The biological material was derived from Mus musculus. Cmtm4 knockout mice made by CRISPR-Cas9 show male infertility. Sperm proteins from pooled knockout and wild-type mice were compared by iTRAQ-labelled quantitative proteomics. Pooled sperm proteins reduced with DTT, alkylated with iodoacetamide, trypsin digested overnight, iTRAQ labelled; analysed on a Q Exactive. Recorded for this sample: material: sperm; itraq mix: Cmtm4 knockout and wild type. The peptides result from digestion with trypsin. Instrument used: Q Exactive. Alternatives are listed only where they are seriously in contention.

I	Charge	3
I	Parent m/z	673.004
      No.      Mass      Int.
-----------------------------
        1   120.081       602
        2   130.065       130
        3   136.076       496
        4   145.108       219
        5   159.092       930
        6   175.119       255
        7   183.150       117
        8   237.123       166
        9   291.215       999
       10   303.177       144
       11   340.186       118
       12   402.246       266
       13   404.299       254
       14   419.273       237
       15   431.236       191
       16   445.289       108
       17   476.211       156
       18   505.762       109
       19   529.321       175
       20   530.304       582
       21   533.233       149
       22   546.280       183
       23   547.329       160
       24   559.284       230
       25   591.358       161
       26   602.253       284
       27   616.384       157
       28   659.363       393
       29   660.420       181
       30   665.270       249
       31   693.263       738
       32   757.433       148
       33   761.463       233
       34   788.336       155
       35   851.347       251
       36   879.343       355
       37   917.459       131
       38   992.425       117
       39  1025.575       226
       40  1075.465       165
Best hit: (itraq4)-DSEGC(cam)WITYTLQQK(itraq4) (99%)
Modified residues: an iTRAQ 4-plex tag on the N-terminus, carbamidomethylation on C5 and an iTRAQ 4-plex tag on K14
Formula: C83[13C]6H137N21[15N]2O28S
Monoisotopic mass: 2015.9866 Da
Share of listed intensity explained: 63%
Backbone bonds with an ion: 10 of 13
Protein: Integrin beta-2 (Itgb2, P11835)
Order taken from the database: D1-E3, T8-Y9
Peak labels: 291.215: y1+; 419.273: y2+; 547.329: y3+; 660.420: y4+; 761.463: y5+; 1025.575: y7+; 476.211: b3+; 533.233: b4+; 693.263: b5+; 879.343: b6+; 992.425: b7+; 402.246: y2-NH3+; 529.321: y3-H2O+; 530.304: y3-NH3+; 1075.465: b8-H2O+; 665.270: a5+; 851.347: a6+; 136.076: imm. Y; 159.092: imm. W; 145.108: whole tag